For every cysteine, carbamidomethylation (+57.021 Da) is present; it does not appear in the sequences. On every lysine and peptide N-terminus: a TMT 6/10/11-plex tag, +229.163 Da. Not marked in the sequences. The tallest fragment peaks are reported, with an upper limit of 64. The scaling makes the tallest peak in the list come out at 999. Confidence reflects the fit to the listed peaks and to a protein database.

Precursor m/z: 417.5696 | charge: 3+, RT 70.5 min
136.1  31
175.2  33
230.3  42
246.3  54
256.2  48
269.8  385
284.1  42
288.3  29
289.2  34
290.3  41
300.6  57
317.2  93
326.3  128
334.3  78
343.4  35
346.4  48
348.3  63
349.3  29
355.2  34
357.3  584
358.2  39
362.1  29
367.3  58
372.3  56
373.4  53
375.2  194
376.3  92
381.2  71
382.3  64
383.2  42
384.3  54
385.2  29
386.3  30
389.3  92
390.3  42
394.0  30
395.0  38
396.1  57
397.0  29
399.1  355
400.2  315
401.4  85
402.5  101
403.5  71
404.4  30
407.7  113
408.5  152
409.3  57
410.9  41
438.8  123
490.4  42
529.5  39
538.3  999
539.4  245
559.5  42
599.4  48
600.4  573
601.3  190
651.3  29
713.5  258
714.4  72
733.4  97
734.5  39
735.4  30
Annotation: y1 +R (175.2), y2 +A (246.3), y3 +E (375.2), y4 +Y (538.3), y4++ (269.8), y5 +I (651.3), y5++ (326.3), b1 +L (343.4), b3 +AD (529.5), b4 +A (600.4), b5 +I (713.5), b5++ (357.3), b6++ +Y (438.8), y5-H2O++ (317.2), imm. Y (136.1), y4 iso1 (539.4), b4 iso1 (601.3), b5 iso1 (714.4)
Sequence: LADAIYEAR
Estimated confidence: near certain
Modifications: only the fixed ones; Theoretical neutral mass: 1249.6869 Da; Explained intensity: 57%; Backbone bonds with an ion: 7 of 8; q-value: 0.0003; Measured neutral mass: 1249.687 Da; Order taken from the database: A2-D3

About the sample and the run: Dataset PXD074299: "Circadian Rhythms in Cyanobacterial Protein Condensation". Species sampled: Synechococcus elongatus PCC 7942 = FACHB-805. Sample details: strain: PCC 7942; time: dawn; extract: insoluble pellet fraction. Cleavage enzyme: trypsin. Mass spectrometer: Orbitrap Fusion Lumos. Fragmentation method: CID. Fragment tolerance: 0.5 m/z.